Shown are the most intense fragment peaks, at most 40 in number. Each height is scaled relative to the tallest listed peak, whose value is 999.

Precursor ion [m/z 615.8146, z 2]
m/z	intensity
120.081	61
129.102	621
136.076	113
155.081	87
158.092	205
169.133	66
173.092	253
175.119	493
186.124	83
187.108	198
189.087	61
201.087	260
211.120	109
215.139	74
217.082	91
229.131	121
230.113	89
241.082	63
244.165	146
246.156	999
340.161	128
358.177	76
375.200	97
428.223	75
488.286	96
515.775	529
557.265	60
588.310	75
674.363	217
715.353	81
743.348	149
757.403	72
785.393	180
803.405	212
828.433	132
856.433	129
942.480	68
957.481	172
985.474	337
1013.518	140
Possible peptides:
#1 AEAREWIEAR: 99%
Mods: none | Chemical formula: C53H83N17O17 | Precursor mass error: -0.5 ppm | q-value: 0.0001 | Neutral mass: 1229.615 Da | Specificity: one end was not made by the enzyme | Residues whose order the peaks leave open: A1-E2, A3-R4
Fragment assignments: y2 = 246.16 | y8 2+ = 515.78 | y1 = 175.12 | b8 = 985.47 | b2 = 201.09 | a2 = 173.09 | y5 = 674.36 | y6 = 803.41 | y1-NH3 = 158.09 | y6-H2O = 785.39 | a8 = 957.48 | b6 = 743.35 | y8-NH3 = 1013.52 | a7 = 828.43 | b7 = 856.43 | y2-NH3 = 229.13 | y3 = 375.20 | y4 = 488.29 | a6 = 715.35 | b4 = 428.22 | y7-NH3 = 942.48 | b5 = 557.27

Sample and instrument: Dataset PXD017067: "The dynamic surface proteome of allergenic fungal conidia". Experimental condition: organism: Alternaria alternata; material: resting conidia. The protease here was trypsin. Analysis was carried out on Q Exactive.